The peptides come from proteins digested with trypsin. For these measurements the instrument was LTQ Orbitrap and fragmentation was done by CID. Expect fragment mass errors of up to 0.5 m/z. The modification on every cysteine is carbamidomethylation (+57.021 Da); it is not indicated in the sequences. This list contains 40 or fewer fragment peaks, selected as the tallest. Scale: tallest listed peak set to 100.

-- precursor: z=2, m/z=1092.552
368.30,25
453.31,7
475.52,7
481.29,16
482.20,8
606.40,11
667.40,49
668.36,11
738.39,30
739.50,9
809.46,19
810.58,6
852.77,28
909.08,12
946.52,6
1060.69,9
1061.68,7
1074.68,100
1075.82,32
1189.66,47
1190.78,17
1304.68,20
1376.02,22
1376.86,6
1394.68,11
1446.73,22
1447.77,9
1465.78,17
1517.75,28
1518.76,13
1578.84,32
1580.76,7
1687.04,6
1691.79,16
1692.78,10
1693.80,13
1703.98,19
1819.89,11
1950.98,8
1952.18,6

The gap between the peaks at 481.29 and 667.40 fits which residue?
Between the peaks lies a gap of 186.11, matching tryptophan (W), for which the residue mass is 186.08.

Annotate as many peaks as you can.
606.40 -> y5, 1074.68 -> y10, 1189.66 -> y11, 1304.68 -> y12, 1446.73 -> y14, 1517.75 -> y15, 1703.98 -> y16, 852.77 -> y16(2+), 909.08 -> y17(2+), 368.30 -> b3, 481.29 -> b4, 667.40 -> b5, 738.39 -> b6, 809.46 -> b7, 1394.68 -> b13, 1465.78 -> b14, 1578.84 -> b15, 1691.79 -> b16, 1819.89 -> b17, 1950.98 -> b18, 1687.04 -> y16-17, 453.31 -> a4, 668.36 -> b5 M+1, 739.50 -> b6 M+1, 810.58 -> b7 M+1, 1075.82 -> y10 M+1, 1190.78 -> y11 M+1, 1518.76 -> y15 M+1, 1692.78 -> b16 M+1

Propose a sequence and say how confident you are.
[Gln->pyro-Glu]-QQQIWAAADDGRAALLQMSK [very high]

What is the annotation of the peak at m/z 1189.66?
m/z: 1189.66 | Ion: y11 | Description: the last 11 residues (DGRAALLQMSK), charge 1+

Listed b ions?
b3, b4, b5, b6, b7, b13, b14, b15, b16, b17 and b18.